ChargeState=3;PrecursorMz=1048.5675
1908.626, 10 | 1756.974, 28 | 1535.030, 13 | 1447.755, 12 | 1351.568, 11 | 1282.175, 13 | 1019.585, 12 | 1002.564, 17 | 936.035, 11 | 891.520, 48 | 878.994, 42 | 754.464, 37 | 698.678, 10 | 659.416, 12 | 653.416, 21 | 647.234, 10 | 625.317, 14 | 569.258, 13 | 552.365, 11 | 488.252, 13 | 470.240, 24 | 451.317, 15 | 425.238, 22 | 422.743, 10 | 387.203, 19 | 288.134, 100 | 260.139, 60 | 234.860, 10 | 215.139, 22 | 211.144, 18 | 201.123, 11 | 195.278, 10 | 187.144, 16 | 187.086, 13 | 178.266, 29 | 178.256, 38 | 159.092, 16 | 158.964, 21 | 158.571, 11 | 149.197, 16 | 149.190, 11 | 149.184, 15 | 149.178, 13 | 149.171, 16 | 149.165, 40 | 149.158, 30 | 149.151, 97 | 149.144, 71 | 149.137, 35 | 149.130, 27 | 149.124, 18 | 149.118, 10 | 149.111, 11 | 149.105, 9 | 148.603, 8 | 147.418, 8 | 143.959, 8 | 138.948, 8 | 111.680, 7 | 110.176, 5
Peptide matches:
* TWVTLSDEQTILPLVDEALQHTTTK[TMTpro] [0.90]
PTMs: a TMTpro tag on K25
Calculated monoisotopic mass: 3142.6723 Da
Precursor mass error: +2.7 ppm
Bond coverage: 11 of 24
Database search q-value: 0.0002
Source protein: Laminin subunit alpha-2 (Lama2, Q60675)
Protein positions: 1180-1204
Species: Mus musculus
Measured neutral mass: 3142.681 Da
Residues the ladder does not order: T1-W2, L5-L12, P13-V15, D16-L19
Ion assignments:
- 451.317: y_1
- 552.365: y_2
- 653.416: y_3
- 754.464: y_4
- 891.520: y_5
- 1019.585: y_6
- 1447.755: y_10
- 1756.974: y_13
- 878.994: y_13++
- 288.134: b_2
- 387.203: b_3
- 488.252: b_4
- 1002.564: y_6-NH3
- 470.240: b_4-H2O
- 260.139: a_2
- 425.238: int(PLVD)
- 625.317: int(PLVDEA)
- 159.092: imm W

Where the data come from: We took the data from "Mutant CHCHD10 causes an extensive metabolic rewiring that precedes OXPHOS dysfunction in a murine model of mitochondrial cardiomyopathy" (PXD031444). Origin (species): Mus musculus. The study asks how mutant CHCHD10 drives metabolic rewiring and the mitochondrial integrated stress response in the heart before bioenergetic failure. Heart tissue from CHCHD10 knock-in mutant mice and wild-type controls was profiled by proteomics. Sample details: material: heart. Enzyme used for proteolysis: trypsin. The fragmentation method was HCD, and the measurements were made on Orbitrap Fusion Lumos.